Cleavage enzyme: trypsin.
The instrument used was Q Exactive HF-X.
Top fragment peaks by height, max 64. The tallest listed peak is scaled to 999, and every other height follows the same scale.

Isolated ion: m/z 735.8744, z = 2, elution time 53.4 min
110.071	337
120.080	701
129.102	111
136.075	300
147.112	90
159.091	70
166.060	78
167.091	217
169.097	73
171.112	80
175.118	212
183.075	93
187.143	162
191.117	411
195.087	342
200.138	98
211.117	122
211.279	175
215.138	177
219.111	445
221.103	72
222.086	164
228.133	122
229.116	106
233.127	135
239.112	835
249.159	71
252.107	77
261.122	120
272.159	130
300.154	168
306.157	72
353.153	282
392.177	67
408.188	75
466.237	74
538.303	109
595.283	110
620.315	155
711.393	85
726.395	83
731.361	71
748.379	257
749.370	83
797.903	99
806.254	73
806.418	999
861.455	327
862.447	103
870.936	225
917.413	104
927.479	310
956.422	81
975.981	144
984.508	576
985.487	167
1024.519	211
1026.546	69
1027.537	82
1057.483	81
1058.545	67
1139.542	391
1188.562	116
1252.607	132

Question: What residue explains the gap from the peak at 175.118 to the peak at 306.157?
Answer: The gap is 131.039, which matches methionine (M), residue mass 131.040.

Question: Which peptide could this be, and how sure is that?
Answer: AFIDYLQNTVMR, 0.85; or AFIDYIQNTVMR, 0.15
I/L variants: identical fragment masses.

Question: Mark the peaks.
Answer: imm. F at 120.080 | b2 at 219.111 | a2 at 191.117 | y9 at 1139.542 | y7 at 861.455 | imm. Y at 136.075 | y6 at 748.379 | y1 at 175.118 | y8 at 1024.519 | y5 at 620.315 | y2 at 306.157 | int(IDY) at 392.177